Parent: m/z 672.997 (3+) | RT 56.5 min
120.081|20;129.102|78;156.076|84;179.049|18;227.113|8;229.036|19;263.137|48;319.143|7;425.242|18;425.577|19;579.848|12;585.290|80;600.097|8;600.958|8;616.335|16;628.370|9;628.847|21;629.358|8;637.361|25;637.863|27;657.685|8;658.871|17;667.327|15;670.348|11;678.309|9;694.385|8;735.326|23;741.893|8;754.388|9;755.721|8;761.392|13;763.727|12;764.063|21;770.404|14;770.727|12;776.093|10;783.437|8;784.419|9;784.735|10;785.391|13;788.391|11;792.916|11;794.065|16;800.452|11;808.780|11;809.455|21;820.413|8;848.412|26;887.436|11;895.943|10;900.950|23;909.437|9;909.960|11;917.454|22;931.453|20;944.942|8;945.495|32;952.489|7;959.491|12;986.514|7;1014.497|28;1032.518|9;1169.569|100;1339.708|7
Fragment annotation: 156.076 is y1 +H, 227.113 is y2 +A, 783.437 is y7, 1169.569 is y10 +PC(+57.02)E, 585.290 is y10^2+, 670.348 is y12^2+ +GI, 909.437 is y16^2+, 944.942 is y17^2+ +A, 678.309 is b6, 735.326 is b7 +G, 848.412 is b8 +I, 895.943 is b16^2+, 931.453 is b17^2+ +A, 820.413 is y15-18^2+, 887.436 is b16-17^2+, 667.327 is p-17^3+, 120.081 is immonium F
Candidate sequences:
  KAC(+57.02)GNFGIPC(+57.02)ELRVTSAH (probable)
Modified residues: carbamidomethylation on C3 and carbamidomethylation on C10
Bonds covered: 8 of 17
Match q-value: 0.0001
Stretches of unproven order: C3-F6, P9-E11, L12-S16

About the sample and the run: Sample origin: Homo sapiens. Sample conditions: material: frontal cortex; clinical group: Alzheimer's disease. Digestion of the proteins employed Lys-N. MS instrument: Orbitrap Eclipse | fragmentation: HCD.